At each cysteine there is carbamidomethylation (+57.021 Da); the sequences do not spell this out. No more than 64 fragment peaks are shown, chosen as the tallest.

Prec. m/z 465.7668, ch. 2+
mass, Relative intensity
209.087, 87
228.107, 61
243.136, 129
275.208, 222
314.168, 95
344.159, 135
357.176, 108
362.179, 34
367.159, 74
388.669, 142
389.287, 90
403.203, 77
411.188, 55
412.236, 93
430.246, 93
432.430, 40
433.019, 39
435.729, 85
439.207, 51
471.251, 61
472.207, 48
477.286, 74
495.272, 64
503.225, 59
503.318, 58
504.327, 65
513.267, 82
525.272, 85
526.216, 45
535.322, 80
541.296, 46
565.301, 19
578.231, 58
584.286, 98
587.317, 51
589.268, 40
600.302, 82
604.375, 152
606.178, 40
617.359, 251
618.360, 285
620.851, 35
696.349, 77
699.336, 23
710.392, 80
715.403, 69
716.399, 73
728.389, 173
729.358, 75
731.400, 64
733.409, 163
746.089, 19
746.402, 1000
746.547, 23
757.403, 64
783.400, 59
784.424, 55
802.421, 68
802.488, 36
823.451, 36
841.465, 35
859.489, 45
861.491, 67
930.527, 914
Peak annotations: 275.208 = y(2) +KK, 503.318 = y(4) +LD, 617.359 = y(5) +N, 746.402 = y(6) +E, 859.489 = y(7) +L, 430.246 = y(7)++, 314.168 = b(3) +ALE, 541.296 = b(5) +NL, 784.424 = b(7) +DK, 728.389 = y(6)-H2O, 841.465 = y(7)-H2O, 411.188 = b(4)-NH3, 930.527 = parent, 357.176 = int. LEN
Peptide call: ALENLDKK
Assignment confidence: secure, 99%
Modifications: none | Theoretical neutral mass: 929.5182 Da | Precursor error: +0.9 ppm | Matched intensity: 46% | Bonds covered: 7 of 7 | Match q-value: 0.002 | Organism: Flavobacterium johnsoniae | Order not fixed by the main ion series: none

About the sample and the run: Organism: Flavobacterium johnsoniae. Recorded for this sample: medium: CYE medium. The digesting enzyme was trypsin. Source instrument: timsTOF Pro.